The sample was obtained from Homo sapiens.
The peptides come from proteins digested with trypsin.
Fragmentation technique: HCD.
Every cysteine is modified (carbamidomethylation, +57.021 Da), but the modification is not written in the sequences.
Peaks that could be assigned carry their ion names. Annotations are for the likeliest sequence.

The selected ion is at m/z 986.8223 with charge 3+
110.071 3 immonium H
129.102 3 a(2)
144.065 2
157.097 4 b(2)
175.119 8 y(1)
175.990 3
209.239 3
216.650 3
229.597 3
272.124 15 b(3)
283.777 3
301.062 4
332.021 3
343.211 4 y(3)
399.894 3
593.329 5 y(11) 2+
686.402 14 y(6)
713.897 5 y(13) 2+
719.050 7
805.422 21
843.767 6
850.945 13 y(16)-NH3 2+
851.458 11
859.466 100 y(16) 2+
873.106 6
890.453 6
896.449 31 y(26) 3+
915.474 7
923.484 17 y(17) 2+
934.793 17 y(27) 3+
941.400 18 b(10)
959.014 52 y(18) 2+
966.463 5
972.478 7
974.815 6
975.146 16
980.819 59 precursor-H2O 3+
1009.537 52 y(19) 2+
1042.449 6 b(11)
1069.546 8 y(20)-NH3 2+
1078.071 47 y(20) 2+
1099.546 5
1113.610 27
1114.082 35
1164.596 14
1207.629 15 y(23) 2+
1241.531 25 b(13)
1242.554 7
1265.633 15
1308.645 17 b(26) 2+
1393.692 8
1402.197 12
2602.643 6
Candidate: GVDASDSTAHTAQPGHQLGNTARPVFPAR (0.90)
Elemental formula: C125H196N42O42
Error: -1.4 ppm
Explained intensity: 68%
Backbone bonds with an ion: 13 of 28
Protein: Protein FAM221B (FAM221B, A6H8Z2)
Measured neutral mass: 2957.445 Da
Order not fixed by the main ion series: G1-V2, A4-D6, S7-A9, P14-H16, Q17-L18, G19-R23, P24-F26, P27-A28